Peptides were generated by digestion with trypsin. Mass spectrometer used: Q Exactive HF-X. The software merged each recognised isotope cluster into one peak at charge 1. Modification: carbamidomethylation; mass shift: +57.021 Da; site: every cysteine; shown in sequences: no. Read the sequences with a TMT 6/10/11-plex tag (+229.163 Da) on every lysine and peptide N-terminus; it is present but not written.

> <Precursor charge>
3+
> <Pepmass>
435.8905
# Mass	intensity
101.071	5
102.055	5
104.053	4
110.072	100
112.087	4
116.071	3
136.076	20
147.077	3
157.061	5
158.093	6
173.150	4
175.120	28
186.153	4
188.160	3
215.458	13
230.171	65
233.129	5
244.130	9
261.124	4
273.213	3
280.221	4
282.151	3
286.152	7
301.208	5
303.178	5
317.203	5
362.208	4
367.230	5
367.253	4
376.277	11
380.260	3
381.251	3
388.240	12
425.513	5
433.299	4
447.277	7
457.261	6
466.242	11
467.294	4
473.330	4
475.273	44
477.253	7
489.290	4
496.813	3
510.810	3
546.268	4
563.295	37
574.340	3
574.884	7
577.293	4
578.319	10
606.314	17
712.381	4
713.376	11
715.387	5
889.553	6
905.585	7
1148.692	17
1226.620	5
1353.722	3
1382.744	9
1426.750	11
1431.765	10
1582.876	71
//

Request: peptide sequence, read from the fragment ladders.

A neutral mass of 1304.650 Da follows from the precursor at m/z 435.8905 with charge 3+.

y ladder from the C-terminus, baseline water + proton = 19.018:
y1 175.120: +156.102 = R
y2 303.178: +128.058 = Q
y3 466.242: +163.064 = Y
y4 563.295: +97.053 = P
Delta mass, final y ion to intact peptide (MH+): 742.36 = a gap that this step does not resolve

b fragments, read from the N-terminus, starting with one proton (1.007):
b1 317.203: +316.196 = S with the terminal +229.16
b2 388.240: +71.037 = A
b3 475.273: +87.033 = S
b4 606.314: +131.041 = M

b 606.314 plus y 563.295 differs from the neutral mass plus two protons by 137.06 = H

The peptide SASMHPYQR is the match, with a theoretical mass of 1304.650 Da.

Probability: 0.99
Peaks accounted for:
m/z 175.120: y1
m/z 303.178: y2
m/z 466.242: y3
m/z 563.295: y4
m/z 282.151: y4^2
m/z 317.203: b1
m/z 388.240: b2
m/z 475.273: b3
m/z 606.314: b4
m/z 158.093: y1-NH3
m/z 286.152: y2-NH3
m/z 546.268: y4-NH3
m/z 457.261: b3-H2O
m/z 447.277: a3
m/z 578.319: a4
m/z 233.129: PY-CO internal
m/z 261.124: PY internal
m/z 101.071: imm(Q)
m/z 104.053: imm(M)
m/z 110.072: imm(H)
m/z 112.087: imm(R-NH3)
m/z 136.076: imm(Y)
m/z 230.171: cleaved tag